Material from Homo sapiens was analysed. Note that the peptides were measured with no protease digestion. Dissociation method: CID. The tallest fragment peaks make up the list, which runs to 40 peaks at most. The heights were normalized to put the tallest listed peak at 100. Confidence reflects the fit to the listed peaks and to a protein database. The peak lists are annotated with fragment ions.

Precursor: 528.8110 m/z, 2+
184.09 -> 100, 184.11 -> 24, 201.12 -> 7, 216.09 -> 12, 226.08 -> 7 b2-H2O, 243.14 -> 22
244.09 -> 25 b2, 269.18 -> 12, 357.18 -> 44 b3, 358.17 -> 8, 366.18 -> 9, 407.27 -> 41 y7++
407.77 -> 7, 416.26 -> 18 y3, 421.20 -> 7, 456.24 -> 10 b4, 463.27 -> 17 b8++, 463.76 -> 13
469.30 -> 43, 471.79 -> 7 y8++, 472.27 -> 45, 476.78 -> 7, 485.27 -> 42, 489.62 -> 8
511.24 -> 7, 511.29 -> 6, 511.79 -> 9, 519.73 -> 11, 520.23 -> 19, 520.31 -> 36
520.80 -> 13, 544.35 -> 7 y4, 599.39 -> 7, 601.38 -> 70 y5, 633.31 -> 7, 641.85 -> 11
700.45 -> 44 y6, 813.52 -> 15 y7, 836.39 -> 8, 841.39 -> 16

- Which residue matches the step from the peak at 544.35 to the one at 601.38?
  The spacing of 57.03 matches glycine (G), whose residue mass is 57.02.

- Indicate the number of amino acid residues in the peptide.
  Residues: 9.

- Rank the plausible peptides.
  NELVGKQRI, 99%

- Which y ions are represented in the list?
  y3, y4, y5, y6, y7 and y8.